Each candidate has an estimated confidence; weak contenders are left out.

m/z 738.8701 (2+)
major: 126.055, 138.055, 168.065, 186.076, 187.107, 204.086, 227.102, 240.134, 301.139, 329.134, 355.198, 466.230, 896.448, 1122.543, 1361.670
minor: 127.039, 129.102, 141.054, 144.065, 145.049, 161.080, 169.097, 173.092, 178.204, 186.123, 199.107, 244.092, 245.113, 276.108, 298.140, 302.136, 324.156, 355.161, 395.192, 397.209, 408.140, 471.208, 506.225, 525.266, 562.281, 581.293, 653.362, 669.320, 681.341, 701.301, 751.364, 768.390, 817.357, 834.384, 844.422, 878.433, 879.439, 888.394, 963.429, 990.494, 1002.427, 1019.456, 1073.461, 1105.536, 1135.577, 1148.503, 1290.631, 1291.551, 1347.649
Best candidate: DQKPAEVQPEPAAP, high
PTMs: none
Molecular formula: C64H101N17O23
Precursor error: +0.0 ppm
Intensity explained: 39%
Bonds covered: 7 of 13
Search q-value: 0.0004
From protein: Arf-GAP domain-containing protein (LOC112278966, A0A7I4D671)
Residues the ladder does not order: D1-Q2, K3-E6, P9-E10, P11-A12
Annotated peaks: y2 187.11, y4 355.20, y6 581.29, b2 244.09, b6 669.32, b7 768.39, b8 896.45, b10 1122.54, b12 1290.63, b13 1361.67, b13^2+ 681.34, y2-H2O 169.10, y3-H2O 240.13, y5-H2O 466.23, y10-H2O 990.49, b3-NH3 355.16, b7-NH3 751.36, b8-H2O 878.43, PAE internal 298.14, PEP internal 324.16, PEPA internal 395.19, PAEV internal 397.21, PAEVQ internal 525.27

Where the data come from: The sample is from Physcomitrium patens. Peptidomic mass spectrometry of the moss Physcomitrella patens was used to validate translation of small open reading frames predicted in long non-coding RNAs. The sample: material: gametophore; extract: endogenous peptides. Protease treatment was omitted before the peptides were measured. The spectra come from Q Exactive HF, and fragmentation was by HCD.